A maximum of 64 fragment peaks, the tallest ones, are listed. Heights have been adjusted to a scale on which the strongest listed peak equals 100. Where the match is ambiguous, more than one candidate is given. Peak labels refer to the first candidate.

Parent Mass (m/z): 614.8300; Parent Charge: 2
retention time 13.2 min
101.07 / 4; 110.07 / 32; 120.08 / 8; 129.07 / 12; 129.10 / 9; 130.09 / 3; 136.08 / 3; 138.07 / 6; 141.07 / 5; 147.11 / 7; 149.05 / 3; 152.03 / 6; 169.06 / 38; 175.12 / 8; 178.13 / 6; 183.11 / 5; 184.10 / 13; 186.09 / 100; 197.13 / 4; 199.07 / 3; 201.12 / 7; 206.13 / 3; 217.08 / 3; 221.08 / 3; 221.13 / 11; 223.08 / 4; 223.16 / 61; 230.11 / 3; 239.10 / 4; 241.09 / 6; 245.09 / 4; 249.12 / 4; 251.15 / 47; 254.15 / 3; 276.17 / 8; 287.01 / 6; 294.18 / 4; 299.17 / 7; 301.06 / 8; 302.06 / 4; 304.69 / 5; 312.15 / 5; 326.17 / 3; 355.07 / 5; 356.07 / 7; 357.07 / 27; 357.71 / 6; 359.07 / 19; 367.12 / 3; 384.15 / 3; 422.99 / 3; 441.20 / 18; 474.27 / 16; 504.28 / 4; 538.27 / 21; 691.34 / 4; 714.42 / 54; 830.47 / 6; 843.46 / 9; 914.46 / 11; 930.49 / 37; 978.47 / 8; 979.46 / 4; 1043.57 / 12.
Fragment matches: 101.07 (immonium Q), 169.06 (b2-NH3+), 175.12 (y1+), 186.09 (b2+), 276.17 (y2+), 299.17 (b3+), 357.71 (y5++), 504.28 (y3+), 714.42 (y5+), 843.46 (y6+), 930.49 (y7+), 1043.57 (y8+)
First choice: GQISEPLK[Succinyl]TR 0.99
Error: -0.4 ppm
Share of listed intensity explained: 37%
Bonds covered: 7 of 9
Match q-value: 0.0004
Protein match: Hexokinase-1 (Hk1, P17710)
Taxon: Mus musculus
Order not shown by the fragments: G1-Q2, P6-L7

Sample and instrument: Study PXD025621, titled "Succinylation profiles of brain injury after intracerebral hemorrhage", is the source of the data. Organism(s): Mus musculus. The sample: strain: C57BL/6; material: brain tissue; treatment: sham (saline injection); time: 3 days after surgery; extract: succinyllysine-enriched peptides. Peptides were produced with trypsin as the protease. Precursors were fragmented using HCD; instrument: Q Exactive HF.